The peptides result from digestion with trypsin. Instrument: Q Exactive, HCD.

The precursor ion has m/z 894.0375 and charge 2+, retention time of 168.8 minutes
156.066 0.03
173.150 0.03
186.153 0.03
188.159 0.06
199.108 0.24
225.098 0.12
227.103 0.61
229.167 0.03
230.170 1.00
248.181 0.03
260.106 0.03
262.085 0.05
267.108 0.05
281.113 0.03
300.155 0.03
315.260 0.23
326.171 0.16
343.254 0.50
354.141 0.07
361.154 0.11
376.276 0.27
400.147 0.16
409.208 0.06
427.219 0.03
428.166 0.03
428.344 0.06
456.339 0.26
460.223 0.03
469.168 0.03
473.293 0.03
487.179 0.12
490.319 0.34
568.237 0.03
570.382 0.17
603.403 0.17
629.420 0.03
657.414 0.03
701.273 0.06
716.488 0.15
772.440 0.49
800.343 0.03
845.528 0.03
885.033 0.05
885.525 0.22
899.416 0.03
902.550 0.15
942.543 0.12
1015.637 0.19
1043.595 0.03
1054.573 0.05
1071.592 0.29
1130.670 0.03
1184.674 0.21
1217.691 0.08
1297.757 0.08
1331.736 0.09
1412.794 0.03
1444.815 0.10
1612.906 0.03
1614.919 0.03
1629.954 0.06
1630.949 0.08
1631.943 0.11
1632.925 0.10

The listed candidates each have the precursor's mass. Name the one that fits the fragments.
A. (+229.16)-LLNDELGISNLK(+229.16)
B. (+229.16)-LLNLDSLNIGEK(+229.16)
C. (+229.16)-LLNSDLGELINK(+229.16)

Answer: C
Matched b and y ions per candidate: 9 for A, 9 for B and 21 for C.

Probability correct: 99%
Annotation: 376.276 [y1], 490.319 [y2], 603.403 [y3], 716.488 [y4], 845.528 [y5], 902.550 [y6], 1015.637 [y7], 1130.670 [y8], 1217.691 [y9], 1331.736 [y10], 1444.815 [y11], 343.254 [b1], 456.339 [b2], 570.382 [b3], 657.414 [b4], 772.440 [b5], 885.525 [b6], 942.543 [b7], 1071.592 [b8], 1184.674 [b9], 1297.757 [b10], 473.293 [y2-NH3], 315.260 [a1], 428.344 [a2], 629.420 [a4], 1043.595 [a8], 885.033 [p-H2O(2+)], 300.155 [int(LGE)], 230.170 [whole tag]